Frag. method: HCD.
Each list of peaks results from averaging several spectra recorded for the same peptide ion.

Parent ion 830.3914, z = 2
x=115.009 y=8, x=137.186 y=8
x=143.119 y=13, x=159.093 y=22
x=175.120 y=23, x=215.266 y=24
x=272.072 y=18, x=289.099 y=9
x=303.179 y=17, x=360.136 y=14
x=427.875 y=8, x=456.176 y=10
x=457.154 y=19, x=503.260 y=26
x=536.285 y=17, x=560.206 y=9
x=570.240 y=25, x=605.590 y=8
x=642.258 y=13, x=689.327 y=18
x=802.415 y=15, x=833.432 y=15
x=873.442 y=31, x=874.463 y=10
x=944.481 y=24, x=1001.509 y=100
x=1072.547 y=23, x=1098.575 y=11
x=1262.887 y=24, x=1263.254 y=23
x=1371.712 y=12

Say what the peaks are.
- y1, 175.120
- y2, 303.179
- y4, 503.260
- y6, 689.327
- y7, 802.415
- y8, 873.442
- y9, 944.481
- y10, 1072.547
- y13, 1371.712
- b2, 289.099
- b3, 360.136
- b2-17, 272.072
- b4-18, 457.154
- b5-18, 570.240

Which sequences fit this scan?
* QC[+57.0215]AS[+27.9949]LQAAIADAEQR: very strong